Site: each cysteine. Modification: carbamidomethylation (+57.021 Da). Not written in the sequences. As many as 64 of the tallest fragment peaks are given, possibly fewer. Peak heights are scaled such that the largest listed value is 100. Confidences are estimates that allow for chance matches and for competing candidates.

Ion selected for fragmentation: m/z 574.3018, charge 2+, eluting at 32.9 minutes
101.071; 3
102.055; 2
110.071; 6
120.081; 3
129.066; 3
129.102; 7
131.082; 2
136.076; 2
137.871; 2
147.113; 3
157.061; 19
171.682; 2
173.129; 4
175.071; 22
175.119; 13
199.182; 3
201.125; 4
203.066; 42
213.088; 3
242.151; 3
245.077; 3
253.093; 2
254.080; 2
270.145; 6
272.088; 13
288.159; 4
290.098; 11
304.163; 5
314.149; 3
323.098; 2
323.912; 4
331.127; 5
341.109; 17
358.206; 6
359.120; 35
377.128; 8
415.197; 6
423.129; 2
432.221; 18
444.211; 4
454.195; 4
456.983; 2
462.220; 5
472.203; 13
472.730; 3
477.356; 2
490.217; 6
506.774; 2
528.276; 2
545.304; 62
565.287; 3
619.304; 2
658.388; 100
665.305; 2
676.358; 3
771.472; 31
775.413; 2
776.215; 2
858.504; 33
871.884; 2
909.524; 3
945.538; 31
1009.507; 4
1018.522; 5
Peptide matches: {"SDSSIILQER": 0.99}
Mods: none; Matched intensity: 75%; Bond coverage: 8 of 9; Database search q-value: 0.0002; Protein: Microsomal triglyceride transfer protein large subunit (Mttp, O08601); Residues: 383-392; Precursor neutral mass: 1146.589 Da; Order not fixed by the main ion series: S1-D2
What each peak is: 101.07: Imm-Q, 102.06: Imm-E, 173.13: internal-SI-CO, 175.07: a2, 175.12: y1, 201.13: internal-SI, 203.07: b2, 242.15: internal-LQ, 272.09: b3-H2O, 290.10: b3, 304.16: y2, 359.12: b4-H2O, 377.13: b4, 415.20: y3-NH3, 432.22: y3, 462.22: a5, 472.20: b5-H2O, 490.22: b5, 528.28: y4-NH3, 545.30: y4, 658.39: y5, 771.47: y6, 858.50: y7, 945.54: y8

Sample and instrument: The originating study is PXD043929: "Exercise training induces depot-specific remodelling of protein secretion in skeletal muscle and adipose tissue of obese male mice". Sample from Mus musculus. The study asks how exercise training changes the proteins secreted by skeletal muscle and adipose tissue in obese male mice. Explants of extensor digitorum longus and soleus muscle, visceral and subcutaneous fat from sedentary and exercise-trained obese mice were incubated in serum-free medium, and the conditioned medium was analysed by proteomics. Experimental condition: material: visceral (epididymal) adipose tissue explant secretome; treatment: exercise training; health: obese; medium: EX-CELL 325 PF CHO serum-free medium. Enzymatic digestion was performed using trypsin.